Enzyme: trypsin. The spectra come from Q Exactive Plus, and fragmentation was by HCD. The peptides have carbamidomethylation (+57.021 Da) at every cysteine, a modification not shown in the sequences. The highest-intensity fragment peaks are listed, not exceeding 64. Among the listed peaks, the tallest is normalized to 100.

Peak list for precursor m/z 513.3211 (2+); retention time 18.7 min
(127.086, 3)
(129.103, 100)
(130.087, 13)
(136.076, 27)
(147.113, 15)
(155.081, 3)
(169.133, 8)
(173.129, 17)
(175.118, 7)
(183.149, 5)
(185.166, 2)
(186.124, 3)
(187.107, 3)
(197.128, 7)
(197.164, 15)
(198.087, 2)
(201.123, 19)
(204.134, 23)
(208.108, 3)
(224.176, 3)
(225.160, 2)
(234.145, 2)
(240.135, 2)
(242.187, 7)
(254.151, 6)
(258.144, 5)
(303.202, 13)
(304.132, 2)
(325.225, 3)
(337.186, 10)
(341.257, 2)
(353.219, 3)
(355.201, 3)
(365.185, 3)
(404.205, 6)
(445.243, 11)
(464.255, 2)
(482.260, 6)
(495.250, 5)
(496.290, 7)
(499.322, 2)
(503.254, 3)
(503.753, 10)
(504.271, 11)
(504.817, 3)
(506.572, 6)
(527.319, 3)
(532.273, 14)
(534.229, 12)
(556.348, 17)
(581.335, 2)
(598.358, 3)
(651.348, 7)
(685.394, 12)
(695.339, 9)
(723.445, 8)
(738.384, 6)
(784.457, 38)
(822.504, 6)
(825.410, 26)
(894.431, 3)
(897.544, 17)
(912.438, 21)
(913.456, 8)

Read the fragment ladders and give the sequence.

Precursor at m/z 513.3211 and 2+, hence neutral mass 1024.628 Da.

y ions read from the C-terminal end; the starting point is water plus a proton (19.018):
y1 147.113: +128.095 = K
y2 204.134: +57.021 = G
y3 303.202: +99.068 = V
y5 499.322: +196.120 = a gap (could be P + V, in either order)
y6 556.348: +57.026 = G
y7 685.394: +129.046 = E
y8 784.457: +99.063 = V
y9 897.544: +113.087 = L/I
End of the y ladder to MH+: 128.09 = K

The b ions, taken from the N-terminus, build up from a proton (1.007):
b2 242.187: +241.180 = a gap (could be K + L/I, in either order)
b3 341.257: +99.070 = V
b? 527.319: +186.062 = a gap (could be W, or A + D, or E + G, in either order)
b? 723.445: +196.126 = a gap (could be P + V, in either order)
b? 822.504: +99.059 = V
Mass difference, last b ion to MH+ minus H2O: 185.12 = a gap (could be G + K, in either order)

So far the sequence reads KLVEG[196.126 Da]VGK, with masses in place of the unread parts. L stands for leucine or isoleucine, which have the same mass.

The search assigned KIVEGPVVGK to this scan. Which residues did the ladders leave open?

- PV: calculated 196.121, observed 196.126
Total: 1024.628 Da calculated, 1024.628 Da from the precursor.

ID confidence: 0.99
Interpreted peaks:
y1-H2O	129.103
y8	784.457
y2	204.134
y9	897.544
y6	556.348
y1	147.113
y3	303.202
y1-NH3	130.087
y7	685.394
b7	723.445
b2	242.187
internal GPV	254.151
b8	822.504
b2-H2O	224.176
y2-H2O	186.124
precursor-NH3++	504.817
b7-H2O++	353.219
y2-NH3	187.107
b5	527.319
b3	341.257
b2-NH3	225.160
y5	499.322